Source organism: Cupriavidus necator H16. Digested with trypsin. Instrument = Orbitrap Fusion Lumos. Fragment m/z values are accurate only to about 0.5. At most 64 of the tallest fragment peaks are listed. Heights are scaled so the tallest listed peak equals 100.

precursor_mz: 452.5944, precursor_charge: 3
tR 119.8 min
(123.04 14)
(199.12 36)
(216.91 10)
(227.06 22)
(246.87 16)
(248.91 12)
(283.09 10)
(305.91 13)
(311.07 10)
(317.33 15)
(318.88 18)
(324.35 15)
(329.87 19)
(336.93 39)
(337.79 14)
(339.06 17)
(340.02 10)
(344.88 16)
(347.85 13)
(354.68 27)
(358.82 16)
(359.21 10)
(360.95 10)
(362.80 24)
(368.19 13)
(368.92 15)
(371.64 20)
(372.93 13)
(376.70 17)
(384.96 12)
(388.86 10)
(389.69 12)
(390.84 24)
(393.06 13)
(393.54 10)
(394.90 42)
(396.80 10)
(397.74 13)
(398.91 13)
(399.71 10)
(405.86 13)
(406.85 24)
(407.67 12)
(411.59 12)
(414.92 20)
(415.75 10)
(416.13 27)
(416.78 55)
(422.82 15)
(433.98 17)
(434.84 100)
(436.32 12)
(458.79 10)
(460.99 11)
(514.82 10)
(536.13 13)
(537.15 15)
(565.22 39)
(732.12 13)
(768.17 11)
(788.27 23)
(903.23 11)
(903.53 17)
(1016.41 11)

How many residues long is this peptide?
It contains 11 residues.

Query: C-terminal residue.
R, arginine.

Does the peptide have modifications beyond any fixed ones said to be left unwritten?
Nope.

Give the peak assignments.
434.84: y3, 536.13: y4, 336.93: y5^2, 788.27: y6, 394.90: y6^2, 903.23: y7, 1016.41: y8, 565.22: y9^2, 227.06: b2, 199.12: a2

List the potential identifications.
* ILLIDDHTLFR, probability 0.95

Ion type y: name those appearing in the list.
y3, y4, y5, y6, y7, y8 and y9.